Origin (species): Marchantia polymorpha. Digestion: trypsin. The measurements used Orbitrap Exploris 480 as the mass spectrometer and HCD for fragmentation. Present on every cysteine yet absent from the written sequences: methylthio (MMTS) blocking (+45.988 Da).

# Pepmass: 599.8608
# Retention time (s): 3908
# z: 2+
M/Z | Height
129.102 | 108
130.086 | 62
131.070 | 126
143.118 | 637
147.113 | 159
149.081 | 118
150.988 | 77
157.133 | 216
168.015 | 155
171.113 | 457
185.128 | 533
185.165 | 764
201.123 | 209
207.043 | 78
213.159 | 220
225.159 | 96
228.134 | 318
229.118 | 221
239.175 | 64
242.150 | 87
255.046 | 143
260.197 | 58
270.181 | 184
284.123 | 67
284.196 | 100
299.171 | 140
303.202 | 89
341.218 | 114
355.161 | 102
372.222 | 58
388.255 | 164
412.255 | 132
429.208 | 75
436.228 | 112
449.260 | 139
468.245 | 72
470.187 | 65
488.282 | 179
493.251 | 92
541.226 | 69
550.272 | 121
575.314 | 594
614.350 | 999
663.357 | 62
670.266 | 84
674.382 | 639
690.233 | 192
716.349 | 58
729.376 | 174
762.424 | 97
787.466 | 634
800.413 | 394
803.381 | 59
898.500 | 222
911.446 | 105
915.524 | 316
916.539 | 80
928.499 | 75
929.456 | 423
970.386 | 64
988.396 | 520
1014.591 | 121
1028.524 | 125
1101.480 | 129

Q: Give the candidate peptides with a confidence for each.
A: LAVQLVSGGAGVK 99%

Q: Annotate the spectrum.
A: y(1)-18 = 129.102, y(1)-17 = 130.086, y(1) = 147.113, a(2) = 157.133, b(2) = 185.128, internal AGV = 228.134, b(3) = 284.196, internal AVQ = 299.171, y(3) = 303.202, internal VQL = 341.218, b(4) = 412.255, y(10)-18^2+ = 449.260, y(6) = 488.282, y(7) = 575.314, y(8) = 674.382, y(9) = 787.466, y(10)-17 = 898.500, y(10) = 915.524, y(11) = 1014.591

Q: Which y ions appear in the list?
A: y1, y3, y6, y7, y8, y9, y10 and y11.

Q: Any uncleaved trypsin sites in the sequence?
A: No missed sites.

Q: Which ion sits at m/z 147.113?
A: The identity of the m/z 147.113 peak is y(1): the last residue (K), charge 1+.